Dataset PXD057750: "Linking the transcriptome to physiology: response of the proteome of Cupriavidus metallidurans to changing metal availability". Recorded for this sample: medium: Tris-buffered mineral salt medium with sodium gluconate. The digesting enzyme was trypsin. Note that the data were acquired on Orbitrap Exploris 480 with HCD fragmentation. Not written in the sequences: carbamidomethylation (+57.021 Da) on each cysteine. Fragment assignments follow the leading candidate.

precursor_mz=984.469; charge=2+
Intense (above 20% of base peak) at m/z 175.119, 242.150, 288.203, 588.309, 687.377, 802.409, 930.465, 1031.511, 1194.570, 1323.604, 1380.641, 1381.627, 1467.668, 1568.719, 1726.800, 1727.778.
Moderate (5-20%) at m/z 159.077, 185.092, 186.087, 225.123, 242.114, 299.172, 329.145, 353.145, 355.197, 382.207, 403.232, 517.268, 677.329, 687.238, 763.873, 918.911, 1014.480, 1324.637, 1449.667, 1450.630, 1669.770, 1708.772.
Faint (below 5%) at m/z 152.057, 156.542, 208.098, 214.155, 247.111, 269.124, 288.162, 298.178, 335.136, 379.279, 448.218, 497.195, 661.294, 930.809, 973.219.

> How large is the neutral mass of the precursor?
1966.923 Da, obtained as 2 × (m/z − 1.00728).

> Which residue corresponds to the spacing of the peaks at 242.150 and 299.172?
With a residue mass of 57.021, glycine (G) matches the gap of 57.022.

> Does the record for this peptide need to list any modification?
No modifications to list.

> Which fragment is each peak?
159.077 int(GT) | 175.119 y1 | 186.087 int(QG) | 214.155 a2 | 225.123 b2-NH3 | 242.150 b2 | 288.203 y2 | 299.172 b3 | 382.207 b4-H2O | 403.232 y3 | 517.268 y4 | 588.309 b6 | 687.377 y6 | 802.409 y7 | 918.911 y17-H2O²⁺ | 930.465 y8 | 1014.480 y9-NH3 | 1031.511 y9 | 1194.570 y10 | 1323.604 y11 | 1380.641 b13 | 1449.667 y13-H2O | 1450.630 y13-NH3 | 1467.668 y13 | 1568.719 y14 | 1669.770 y15 | 1708.772 y16-H2O | 1726.800 y16

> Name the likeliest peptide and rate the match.
LQGTTSGEYTQDVANDIR, firm, 99%